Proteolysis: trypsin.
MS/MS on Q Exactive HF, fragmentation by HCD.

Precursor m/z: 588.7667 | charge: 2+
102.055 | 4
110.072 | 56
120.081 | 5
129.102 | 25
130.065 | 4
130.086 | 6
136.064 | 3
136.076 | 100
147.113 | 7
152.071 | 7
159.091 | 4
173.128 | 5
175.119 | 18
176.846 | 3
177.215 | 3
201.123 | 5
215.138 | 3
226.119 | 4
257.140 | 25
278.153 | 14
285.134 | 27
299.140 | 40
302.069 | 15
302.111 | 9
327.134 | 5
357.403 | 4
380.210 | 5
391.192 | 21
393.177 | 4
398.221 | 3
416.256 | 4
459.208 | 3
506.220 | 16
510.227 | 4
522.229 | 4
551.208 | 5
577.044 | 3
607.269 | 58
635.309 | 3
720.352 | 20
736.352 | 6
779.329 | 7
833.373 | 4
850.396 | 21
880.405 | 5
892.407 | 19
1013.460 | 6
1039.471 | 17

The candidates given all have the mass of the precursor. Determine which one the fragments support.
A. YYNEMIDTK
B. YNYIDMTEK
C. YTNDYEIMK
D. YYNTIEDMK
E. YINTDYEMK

D

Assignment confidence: 99%
Fragment matches: 102.055 Imm-E, 129.102 y1-H2O, 130.086 y1-NH3, 136.076 Imm-Y, 147.113 y1, 278.153 y2, 299.140 a2, 327.134 b2, 393.177 y3, 459.208 int. TIED, 522.229 y4, 635.309 y5, 736.352 y6, 833.373 y7-NH3, 850.396 y7, 1013.460 y8